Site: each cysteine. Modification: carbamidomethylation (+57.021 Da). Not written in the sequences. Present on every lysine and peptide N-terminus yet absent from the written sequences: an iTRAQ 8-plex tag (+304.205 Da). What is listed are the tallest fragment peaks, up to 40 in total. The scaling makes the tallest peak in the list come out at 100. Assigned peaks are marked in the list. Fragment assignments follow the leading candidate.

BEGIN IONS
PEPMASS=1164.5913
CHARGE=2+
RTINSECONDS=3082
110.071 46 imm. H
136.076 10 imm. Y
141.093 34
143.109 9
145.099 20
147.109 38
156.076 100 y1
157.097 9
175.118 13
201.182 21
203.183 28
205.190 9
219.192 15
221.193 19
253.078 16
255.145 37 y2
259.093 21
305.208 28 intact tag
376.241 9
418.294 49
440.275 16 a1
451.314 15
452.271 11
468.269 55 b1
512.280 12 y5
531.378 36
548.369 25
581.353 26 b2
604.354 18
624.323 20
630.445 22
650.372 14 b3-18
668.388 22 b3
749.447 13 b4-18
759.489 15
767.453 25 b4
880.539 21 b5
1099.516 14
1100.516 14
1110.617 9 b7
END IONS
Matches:
1) YLSVLTETTTCNEGTVVH | 99%
Modifications: only the fixed ones
Calculated mass: 2327.1622 Da
Intensity explained: 46%
Cleavages seen: 9 of 17
Protein match: Oplophorus-luciferin 2-monooxygenase non-catalytic subunit (C7M84_006288, A0A3R7P4H1)
Residues: 340-357
Measured neutral mass: 2327.168 Da
Termini: one end was not made by the enzyme

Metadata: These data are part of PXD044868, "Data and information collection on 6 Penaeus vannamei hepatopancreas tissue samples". The sample was taken from Penaeus vannamei. Cleavage enzyme: trypsin. Instrument: Q Exactive HF.